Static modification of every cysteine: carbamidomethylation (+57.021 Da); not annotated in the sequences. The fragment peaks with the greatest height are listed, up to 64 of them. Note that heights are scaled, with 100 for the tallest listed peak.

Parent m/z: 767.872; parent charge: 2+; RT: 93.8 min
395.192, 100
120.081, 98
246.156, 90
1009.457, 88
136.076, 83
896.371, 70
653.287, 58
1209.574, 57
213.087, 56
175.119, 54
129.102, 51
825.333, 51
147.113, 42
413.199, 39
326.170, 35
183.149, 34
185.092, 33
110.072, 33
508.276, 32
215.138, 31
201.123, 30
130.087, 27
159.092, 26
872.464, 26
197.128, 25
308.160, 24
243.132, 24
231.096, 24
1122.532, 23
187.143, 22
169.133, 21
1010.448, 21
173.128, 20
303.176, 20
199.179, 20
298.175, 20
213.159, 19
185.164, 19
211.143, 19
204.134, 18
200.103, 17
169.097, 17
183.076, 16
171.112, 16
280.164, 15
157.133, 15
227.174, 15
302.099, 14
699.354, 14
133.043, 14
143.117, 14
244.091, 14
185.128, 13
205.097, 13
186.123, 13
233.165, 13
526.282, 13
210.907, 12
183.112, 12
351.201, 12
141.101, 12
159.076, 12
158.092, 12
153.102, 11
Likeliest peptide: DPISIIAGDYEDAR
Probability correct: 99%
Also possible: n/a
PTMs: none
Molecular formula: C66H103N17O25
Matched intensity: 59%
Backbone bonds with an ion: 9 of 13
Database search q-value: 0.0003
Fragment annotation:
| m/z | ion |
|---|---|
| 175.119 | y1 |
| 246.156 | y2 |
| 653.287 | y5 |
| 825.333 | y7 |
| 896.371 | y8 |
| 1009.457 | y9 |
| 1122.532 | y10 |
| 1209.574 | y11 |
| 213.087 | b2 |
| 326.170 | b3 |
| 413.199 | b4 |
| 526.282 | b5 |
| 158.092 | y1-NH3 |
| 308.160 | b3-H2O |
| 395.192 | b4-H2O |
| 508.276 | b5-H2O |
| 185.092 | a2 |
| 298.175 | a3 |
| 157.133 | internal IA-CO |
| 173.128 | internal IS-CO |
| 183.112 | internal IS-H2O |
| 183.149 | internal PI-CO |
| 185.128 | internal IA |
| 199.179 | internal II-CO |
| 201.123 | internal IS |
| 211.143 | internal PI |
| 227.174 | internal II |
| 244.091 | internal AGD |
| 136.076 | imm Y |

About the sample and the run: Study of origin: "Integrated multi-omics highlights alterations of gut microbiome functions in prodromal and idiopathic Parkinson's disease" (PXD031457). Conditions of this sample: organism: human gut metagenome; material: feces. Peptides were generated by digestion with trypsin. The measurements were made on Q Exactive HF.